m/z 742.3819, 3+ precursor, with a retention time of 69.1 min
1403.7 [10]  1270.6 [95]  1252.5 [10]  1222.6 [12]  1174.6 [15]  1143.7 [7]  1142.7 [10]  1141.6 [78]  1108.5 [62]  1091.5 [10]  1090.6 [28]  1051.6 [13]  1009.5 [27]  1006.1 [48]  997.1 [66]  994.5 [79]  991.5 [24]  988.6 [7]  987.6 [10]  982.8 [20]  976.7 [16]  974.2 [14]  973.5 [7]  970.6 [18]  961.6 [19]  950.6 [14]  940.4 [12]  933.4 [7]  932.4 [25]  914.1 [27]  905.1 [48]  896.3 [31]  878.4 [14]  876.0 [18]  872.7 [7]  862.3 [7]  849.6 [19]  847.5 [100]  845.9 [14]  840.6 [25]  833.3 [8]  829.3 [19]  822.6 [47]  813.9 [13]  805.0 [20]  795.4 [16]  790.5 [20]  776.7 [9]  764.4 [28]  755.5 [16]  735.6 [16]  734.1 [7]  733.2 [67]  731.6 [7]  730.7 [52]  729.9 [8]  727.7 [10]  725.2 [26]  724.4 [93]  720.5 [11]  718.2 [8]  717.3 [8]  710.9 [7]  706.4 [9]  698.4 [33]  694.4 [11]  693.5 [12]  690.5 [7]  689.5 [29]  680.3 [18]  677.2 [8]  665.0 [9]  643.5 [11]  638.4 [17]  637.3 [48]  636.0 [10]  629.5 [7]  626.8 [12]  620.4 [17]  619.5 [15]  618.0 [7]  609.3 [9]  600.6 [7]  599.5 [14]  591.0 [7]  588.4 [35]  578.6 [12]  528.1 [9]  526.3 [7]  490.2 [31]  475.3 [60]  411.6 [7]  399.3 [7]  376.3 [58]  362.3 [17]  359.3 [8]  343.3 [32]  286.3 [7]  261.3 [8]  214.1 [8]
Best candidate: TLAIEAVNQSFTQSPYLTNK
ID confidence: 0.99
Modifications: none
Calculated mass: 2224.1376 Da
Precursor mass error: -6.1 ppm
Explained intensity: 26%
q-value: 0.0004
Stretches of unproven order: T1-L2, N8-Q9, S10-F11, P15-Y16, N19-K20
Interpreted peaks: 261.3 = y2, 286.3 = b3, 362.3 = y3, 399.3 = b4, 411.6 = y7++, 475.3 = y4, 526.3 = y9++, 591.0 = y10-H2O++, 620.4 = y5-H2O, 629.5 = b12-H2O++, 643.5 = y11++, 680.3 = b7-H2O, 693.5 = b13-H2O++, 698.4 = b7, 717.3 = y6-H2O, 735.6 = y6, 764.4 = y13++, 795.4 = b8-NH3, 813.9 = y14++, 822.6 = y7, 849.6 = y15++, 876.0 = b16++, 914.1 = y16++, 932.4 = b17++ or y8-H2O, 940.4 = b9, 950.6 = y8, 970.6 = y17++, 974.2 = b18-H2O++, 1006.1 = y18++, 1051.6 = y9, 1174.6 = b11, 1403.7 = b13

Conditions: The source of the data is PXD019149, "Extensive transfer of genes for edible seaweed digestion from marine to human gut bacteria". The analysed material came from Bacteroides thetaiotaomicron. Recorded for this sample: strain: 3731. Proteins were cut into peptides with trypsin. Spectra from LTQ Orbitrap Classic, fragmentation method CID. Fragment m/z values are accurate only to about 0.5.